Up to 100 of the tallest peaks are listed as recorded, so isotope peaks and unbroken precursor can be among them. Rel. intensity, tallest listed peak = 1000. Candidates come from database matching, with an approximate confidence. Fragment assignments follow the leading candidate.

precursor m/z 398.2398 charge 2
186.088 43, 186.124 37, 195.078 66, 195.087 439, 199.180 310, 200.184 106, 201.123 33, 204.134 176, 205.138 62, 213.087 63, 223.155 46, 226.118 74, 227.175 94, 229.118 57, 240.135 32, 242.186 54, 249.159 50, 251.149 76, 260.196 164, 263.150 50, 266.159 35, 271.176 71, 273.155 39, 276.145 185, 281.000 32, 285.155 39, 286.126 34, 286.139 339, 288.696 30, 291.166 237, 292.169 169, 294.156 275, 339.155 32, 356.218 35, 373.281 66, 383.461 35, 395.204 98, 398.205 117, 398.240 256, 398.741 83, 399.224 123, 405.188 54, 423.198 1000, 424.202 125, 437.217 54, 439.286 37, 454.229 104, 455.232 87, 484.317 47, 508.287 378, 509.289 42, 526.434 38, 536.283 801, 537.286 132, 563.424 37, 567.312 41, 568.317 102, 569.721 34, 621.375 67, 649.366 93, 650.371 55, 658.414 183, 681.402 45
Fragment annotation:
- y2 +LK, 260.196
- y3 +L, 373.281
- y6 +GVE, 658.414
- b2 +HG, 195.087
- b3 +V, 294.156
- b4 +E, 423.198
- b5 +L, 536.283
- b6 +L, 649.366
- y2-18, 242.186
- y4-18, 484.317
- b3-18, 276.145
- b4-18, 405.188
- a3, 266.159
- a4, 395.204
- a5, 508.287
- a6, 621.375
- precursor^2+, 398.240
- internal-LL-28, 199.180
- internal-VE-28, 201.123
- internal-LL, 227.175
- internal-VE, 229.118
- internal-GVE, 286.139
- internal-ELL, 356.218
- internal-GVEL, 399.224
- internal-LL-28 isotope, 200.184
- precursor^2+ isotope, 398.741
- b4 isotope, 424.202
- a5 isotope, 509.289
- b5 isotope, 537.286
- b6 isotope, 650.371
Ranking:
1. HGVELLK | near certain, 99%
Mods: none; Calculated mass: 794.4650 Da; Matched intensity: 72%; Backbone bonds with an ion: 6 of 6; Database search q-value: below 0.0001; From protein: Methylthioribose-1-phosphate isomerase (mtnA, Q8KBH1); Location: 141-147; Species: Chlorobaculum tepidum; Observed mass: 794.465 Da; Stretches of unproven order: none

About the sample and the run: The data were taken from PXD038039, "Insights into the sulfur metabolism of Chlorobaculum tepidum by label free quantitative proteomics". Material from Chlorobaculum tepidum TLS was analysed. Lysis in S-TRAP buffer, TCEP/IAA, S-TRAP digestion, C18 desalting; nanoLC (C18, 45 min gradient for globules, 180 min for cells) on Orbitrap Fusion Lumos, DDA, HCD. The sample: material: whole cell lysate; time: 20 hours post incubation. Protease: trypsin. Fragmentation | HCD.